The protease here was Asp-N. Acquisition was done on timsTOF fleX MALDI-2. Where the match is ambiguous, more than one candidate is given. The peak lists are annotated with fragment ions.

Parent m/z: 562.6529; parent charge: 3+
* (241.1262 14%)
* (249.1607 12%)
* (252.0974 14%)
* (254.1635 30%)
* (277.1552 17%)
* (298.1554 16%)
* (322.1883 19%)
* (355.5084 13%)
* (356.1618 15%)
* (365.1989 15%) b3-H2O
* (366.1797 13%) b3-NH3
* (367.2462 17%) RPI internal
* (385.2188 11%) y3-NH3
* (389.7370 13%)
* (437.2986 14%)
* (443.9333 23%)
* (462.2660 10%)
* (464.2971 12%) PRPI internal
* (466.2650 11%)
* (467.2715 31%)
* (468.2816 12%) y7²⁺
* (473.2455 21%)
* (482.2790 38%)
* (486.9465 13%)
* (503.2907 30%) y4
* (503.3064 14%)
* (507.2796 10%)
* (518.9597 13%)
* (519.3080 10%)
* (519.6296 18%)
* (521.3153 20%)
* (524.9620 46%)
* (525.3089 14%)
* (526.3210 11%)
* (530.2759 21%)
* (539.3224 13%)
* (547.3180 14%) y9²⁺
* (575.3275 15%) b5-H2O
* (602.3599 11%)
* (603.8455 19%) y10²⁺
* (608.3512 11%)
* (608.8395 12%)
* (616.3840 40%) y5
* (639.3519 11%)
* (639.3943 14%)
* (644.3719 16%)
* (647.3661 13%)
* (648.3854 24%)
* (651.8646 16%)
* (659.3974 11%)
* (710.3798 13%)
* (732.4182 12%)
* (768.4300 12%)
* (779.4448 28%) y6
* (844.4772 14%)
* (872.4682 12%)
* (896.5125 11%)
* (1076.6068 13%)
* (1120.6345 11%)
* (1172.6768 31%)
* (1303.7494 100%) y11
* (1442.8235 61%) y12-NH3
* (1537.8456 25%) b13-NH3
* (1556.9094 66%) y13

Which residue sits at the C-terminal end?
L/I (leucine or isoleucine).

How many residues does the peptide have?
Residue count: 14.

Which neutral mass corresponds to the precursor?
The value is 1684.937 Da, the product of (m/z − 1.00728) and 3.

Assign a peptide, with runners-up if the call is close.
{"EPRPIGTRYLTRNL": "99%"}

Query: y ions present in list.
y4, y5, y6, y7, y9, y10, y11 and y13.